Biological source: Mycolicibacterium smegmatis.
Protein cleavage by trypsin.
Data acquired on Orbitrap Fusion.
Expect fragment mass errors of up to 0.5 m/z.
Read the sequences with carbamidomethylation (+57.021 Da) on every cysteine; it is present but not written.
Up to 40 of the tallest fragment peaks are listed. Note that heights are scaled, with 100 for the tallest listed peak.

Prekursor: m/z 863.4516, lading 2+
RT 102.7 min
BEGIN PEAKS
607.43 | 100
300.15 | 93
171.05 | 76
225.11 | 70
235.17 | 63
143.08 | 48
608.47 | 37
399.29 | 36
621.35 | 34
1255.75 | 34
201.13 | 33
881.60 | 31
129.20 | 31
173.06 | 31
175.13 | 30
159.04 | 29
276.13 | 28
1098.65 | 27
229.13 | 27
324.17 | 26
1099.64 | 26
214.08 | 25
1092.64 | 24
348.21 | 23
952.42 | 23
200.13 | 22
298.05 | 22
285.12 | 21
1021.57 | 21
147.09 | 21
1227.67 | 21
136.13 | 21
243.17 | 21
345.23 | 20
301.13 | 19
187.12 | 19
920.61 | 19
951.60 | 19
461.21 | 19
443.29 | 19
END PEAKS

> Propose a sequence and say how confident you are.
- HSVFYATALDYLLGR (confidence 0.99)

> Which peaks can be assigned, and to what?
136.13 immonium Y, 175.13 y1, 214.08 y2-H2O, 225.11 b2, 324.17 b3, 345.23 y3, 443.29 a4, 621.35 y5, 920.61 y8, 1021.57 y9, 1092.64 y10, 1255.75 y11

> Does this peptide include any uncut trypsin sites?
None present.

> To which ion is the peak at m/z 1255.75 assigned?
m/z 1255.75 is identified as y11, representing the last 11 residues (YATALDYLLGR), charge 1+.

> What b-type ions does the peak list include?
b2 and b3.

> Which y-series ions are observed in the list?
y1, y3, y5, y8, y9, y10 and y11.